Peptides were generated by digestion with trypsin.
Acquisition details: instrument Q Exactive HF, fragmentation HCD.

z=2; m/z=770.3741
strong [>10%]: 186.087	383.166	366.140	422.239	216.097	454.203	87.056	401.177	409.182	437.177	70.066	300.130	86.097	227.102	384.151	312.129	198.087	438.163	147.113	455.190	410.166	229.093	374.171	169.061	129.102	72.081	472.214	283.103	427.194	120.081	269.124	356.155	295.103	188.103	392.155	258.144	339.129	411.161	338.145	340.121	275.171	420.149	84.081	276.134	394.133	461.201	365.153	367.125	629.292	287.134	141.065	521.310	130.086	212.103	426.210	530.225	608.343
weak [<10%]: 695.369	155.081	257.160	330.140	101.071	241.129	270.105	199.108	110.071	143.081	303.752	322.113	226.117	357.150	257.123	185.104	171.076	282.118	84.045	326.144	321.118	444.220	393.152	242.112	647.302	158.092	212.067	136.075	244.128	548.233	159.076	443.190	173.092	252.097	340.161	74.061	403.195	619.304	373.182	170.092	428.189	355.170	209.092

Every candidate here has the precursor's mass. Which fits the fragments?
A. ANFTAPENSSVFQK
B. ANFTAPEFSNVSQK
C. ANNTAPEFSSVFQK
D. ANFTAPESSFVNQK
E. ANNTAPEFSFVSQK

Final answer: C, ANNTAPEFSSVFQK. b and y ion matches: 7 for A, 3 for B, 10 for C, 3 for D and 8 for E.

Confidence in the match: 0.99
Peak labels: imm P 70.066, imm V 72.081, imm T 74.061, imm E-H2O 84.045, imm K-NH3 84.081, imm N 87.056, imm Q 101.071, imm F 120.081, y_1-H2O 129.102, y_1-NH3 130.086, y_1 147.113, a_2 158.092, b_2-NH3 169.061, b_2 186.087, y_2-H2O 257.160, y_2-NH3 258.144, int(NTA-H2O) 269.124, y_2 275.171, b_3-H2O 282.118, b_3-NH3 283.103, int(NTA) 287.134, b_3 300.130, int(NNT-H2O) 312.129, int(NNT) 330.140, a_4 373.182, int(PEF) 374.171, b_4-H2O 383.166, b_4-NH3 384.151, b_4 401.177, y_3 422.239, a_5 444.220, b_5-H2O 454.203, b_5-NH3 455.190, int(PEFS) 461.201, b_5 472.214, y_4 521.310, int(PEFSS) 548.233, y_5 608.343, int(PEFSSV) 647.302, y_6 695.369